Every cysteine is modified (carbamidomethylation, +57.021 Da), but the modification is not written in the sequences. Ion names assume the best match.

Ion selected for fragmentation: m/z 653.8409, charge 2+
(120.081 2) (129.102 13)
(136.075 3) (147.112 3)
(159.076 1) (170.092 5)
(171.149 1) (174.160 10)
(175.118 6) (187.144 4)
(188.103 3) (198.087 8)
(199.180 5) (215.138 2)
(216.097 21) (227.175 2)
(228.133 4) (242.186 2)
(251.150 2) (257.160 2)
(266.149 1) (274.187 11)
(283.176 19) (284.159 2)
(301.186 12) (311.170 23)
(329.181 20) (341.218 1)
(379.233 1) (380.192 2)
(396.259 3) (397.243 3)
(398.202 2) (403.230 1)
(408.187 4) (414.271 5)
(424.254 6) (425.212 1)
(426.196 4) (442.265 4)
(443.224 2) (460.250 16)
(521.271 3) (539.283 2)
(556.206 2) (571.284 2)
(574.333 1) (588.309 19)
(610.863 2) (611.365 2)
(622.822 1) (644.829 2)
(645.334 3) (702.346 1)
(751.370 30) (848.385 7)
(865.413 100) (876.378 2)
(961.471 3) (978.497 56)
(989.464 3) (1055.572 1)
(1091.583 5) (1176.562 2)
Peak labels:
175.118: y1
274.187: y2
403.230: y3
460.250: y4
588.309: y5
751.370: y6
865.413: y7
978.497: y8
1091.583: y9
216.097: b3
329.181: b4
442.265: b5
257.160: y2-NH3
443.224: y4-NH3
571.284: y5-NH3
848.385: y7-NH3
961.471: y8-NH3
198.087: b3-H2O
311.170: b4-H2O
424.254: b5-H2O
539.283: b6-NH3
702.346: b7-NH3
188.103: a3
301.186: a4
414.271: a5
644.829: prec-H2O²⁺
159.076: int(GT)
187.144: int(TL-CO)
199.180: int(LI-CO)
215.138: int(TL)
227.175: int(LI)
228.133: int(IN)
341.218: int(LIN)
136.075: imm(Y)
645.334: prec-H2O²⁺ iso1
Best match: GGTLINYQGEVR (confidence 99%)
Explained intensity: 80%
Protein match: UTP--glucose-1-phosphate uridylyltransferase (UGP1, Q59KI0)
Position in protein: 281-292
Precursor neutral mass: 1305.667 Da
Order not shown by the fragments: G1-T3

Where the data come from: Taxonomy: Candida albicans. The sample: strain: SC5314; material: biofilm-derived extracellular vesicles; medium: RPMI 1640 with HEPES; time: 48 h biofilm growth. Digested with trypsin. The spectra were recorded on Q Exactive HF.